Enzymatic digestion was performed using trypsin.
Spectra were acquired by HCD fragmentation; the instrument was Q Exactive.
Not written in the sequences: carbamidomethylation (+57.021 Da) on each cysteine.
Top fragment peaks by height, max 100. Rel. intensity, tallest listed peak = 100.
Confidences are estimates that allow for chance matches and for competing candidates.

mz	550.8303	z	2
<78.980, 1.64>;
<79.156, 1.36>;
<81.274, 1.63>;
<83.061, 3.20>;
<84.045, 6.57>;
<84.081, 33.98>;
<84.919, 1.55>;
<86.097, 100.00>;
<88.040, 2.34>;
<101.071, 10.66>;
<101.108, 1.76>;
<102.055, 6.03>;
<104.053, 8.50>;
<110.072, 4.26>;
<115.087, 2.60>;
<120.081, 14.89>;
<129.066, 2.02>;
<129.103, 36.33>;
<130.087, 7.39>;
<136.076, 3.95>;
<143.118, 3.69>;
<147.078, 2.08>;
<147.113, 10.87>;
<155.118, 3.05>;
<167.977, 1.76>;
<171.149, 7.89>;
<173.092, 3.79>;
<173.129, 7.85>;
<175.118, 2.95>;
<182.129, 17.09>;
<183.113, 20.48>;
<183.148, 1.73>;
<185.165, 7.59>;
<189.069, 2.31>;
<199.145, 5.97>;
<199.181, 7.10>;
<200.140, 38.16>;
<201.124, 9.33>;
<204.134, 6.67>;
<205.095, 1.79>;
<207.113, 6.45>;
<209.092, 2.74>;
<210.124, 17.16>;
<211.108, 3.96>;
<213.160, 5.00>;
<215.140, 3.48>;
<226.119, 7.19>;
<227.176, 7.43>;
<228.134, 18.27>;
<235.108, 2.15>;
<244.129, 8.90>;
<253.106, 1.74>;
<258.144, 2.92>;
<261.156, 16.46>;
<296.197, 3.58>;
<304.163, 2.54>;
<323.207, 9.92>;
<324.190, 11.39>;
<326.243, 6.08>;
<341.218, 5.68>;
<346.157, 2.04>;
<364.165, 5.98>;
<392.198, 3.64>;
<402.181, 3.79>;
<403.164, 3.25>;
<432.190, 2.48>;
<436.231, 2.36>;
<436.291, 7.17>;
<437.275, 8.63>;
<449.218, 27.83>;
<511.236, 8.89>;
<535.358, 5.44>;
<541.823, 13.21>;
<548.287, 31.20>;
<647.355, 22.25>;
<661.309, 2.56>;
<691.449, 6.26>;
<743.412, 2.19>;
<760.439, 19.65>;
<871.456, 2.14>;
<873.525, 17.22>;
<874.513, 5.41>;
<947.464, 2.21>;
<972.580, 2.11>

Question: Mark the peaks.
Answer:
m/z 147.113: y1 +K
m/z 261.156: y2 +N
m/z 392.198: y3 +M
m/z 449.218: y4 +G
m/z 548.287: y5 +V
m/z 647.355: y6 +V
m/z 760.439: y7 +L
m/z 873.525: y8 +I
m/z 228.134: b2 +QV
m/z 341.218: b3 +I
m/z 129.103: y1-18
m/z 130.087: y1-17
m/z 244.129: y2-17
m/z 432.190: y4-17
m/z 743.412: y7-17
m/z 210.124: b2-18
m/z 211.108: b2-17
m/z 323.207: b3-18
m/z 324.190: b3-17
m/z 436.291: b4-18
m/z 437.275: b4-17
m/z 535.358: b5-18
m/z 691.449: b7-18
m/z 101.071: a1
m/z 200.140: a2
m/z 541.823: parent-18(2+)
m/z 171.149: internal VV-28
m/z 185.165: internal VI-28
m/z 189.069: internal GM
m/z 199.145: internal VV
m/z 199.181: internal IL-28
m/z 213.160: internal VI
m/z 227.176: internal IL
m/z 326.243: internal VIL
m/z 402.181: internal VGMN
m/z 84.045: imm. Q-17
m/z 84.081: imm. K-17
m/z 86.097: imm. L/I
m/z 101.108: imm. K
m/z 104.053: imm. M

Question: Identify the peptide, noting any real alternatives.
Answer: QVILVVGMNK - firm, 99%

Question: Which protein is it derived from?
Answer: LUD domain-containing protein (ANACAC_01361, B0MCR9, Anaerostipes caccae), residues 130 to 139.

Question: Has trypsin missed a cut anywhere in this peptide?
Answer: No missed sites.